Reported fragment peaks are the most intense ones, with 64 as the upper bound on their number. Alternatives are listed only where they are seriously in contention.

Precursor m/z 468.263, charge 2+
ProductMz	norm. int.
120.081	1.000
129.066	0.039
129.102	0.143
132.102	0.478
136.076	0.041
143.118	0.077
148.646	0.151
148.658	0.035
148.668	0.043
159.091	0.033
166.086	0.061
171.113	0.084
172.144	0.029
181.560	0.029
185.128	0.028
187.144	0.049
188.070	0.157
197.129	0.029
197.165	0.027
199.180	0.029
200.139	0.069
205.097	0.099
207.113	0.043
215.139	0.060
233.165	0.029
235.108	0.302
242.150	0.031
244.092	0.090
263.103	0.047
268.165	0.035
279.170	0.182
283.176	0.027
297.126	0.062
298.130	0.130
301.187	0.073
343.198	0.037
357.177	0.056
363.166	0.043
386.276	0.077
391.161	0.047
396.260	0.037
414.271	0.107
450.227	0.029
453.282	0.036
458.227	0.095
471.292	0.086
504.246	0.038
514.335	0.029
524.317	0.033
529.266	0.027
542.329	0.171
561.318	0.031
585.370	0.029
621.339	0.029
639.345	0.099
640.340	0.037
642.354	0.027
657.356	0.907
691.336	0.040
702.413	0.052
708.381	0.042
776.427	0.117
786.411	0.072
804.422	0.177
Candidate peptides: {"KATIGADFL": "99%"}
Modified residues: none
Share of listed intensity explained: 74%
Protein's organism: Homo sapiens
Order not shown by the fragments: K1-A2
Peak identities: 120.081: imm(F), 129.066: GA internal, 132.102: y1, 143.118: IG-CO internal, 171.113: IG internal, 172.144: a2, 187.144: TI-CO internal, 197.129: TI-H2O internal, 200.139: b2, 215.139: TI internal, 235.108: DF-CO internal, 242.150: IGA internal, 244.092: GAD internal, 263.103: DF internal, 279.170: y2, 283.176: b3-H2O, 301.187: b3, 343.198: ATIG internal, 357.177: IGAD internal, 386.276: a4, 391.161: GADF internal, 396.260: b4-H2O, 414.271: b4, 453.282: b5-H2O, 471.292: b5, 504.246: y5-H2O, 514.335: a6, 524.317: b6-H2O, 542.329: b6, 639.345: b7-H2O, 657.356: b7, 776.427: a8, 786.411: b8-H2O, 804.422: b8

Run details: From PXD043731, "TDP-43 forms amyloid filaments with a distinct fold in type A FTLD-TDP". The sample under study is from Homo sapiens. Digest: chymotrypsin. MS/MS on Orbitrap Eclipse, fragmentation by HCD.